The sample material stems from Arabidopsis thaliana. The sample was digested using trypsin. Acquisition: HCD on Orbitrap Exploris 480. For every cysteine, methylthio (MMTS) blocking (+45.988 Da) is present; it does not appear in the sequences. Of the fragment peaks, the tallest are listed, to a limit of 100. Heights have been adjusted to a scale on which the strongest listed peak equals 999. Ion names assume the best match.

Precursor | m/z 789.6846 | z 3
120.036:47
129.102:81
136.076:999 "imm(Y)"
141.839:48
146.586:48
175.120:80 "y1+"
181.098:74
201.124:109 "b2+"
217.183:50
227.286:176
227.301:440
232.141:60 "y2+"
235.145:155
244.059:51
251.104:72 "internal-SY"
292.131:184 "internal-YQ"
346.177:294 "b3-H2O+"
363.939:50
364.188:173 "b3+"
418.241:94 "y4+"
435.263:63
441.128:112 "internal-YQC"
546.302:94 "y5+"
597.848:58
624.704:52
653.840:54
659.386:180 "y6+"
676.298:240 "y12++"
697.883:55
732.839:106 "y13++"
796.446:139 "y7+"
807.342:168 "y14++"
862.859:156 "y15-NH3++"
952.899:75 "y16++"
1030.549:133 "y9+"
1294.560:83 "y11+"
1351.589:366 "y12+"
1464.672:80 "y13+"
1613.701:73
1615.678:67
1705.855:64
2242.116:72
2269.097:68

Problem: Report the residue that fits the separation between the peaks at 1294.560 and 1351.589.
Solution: The gap equals 57.029 and corresponds to glycine (G), which has a residue mass of 57.021.

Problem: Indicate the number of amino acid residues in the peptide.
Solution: Length: 20 residues.

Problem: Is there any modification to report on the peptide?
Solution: Negative.

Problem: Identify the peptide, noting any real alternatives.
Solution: {"LSYVYQCIGCDSFHLQSVGR": "secure"}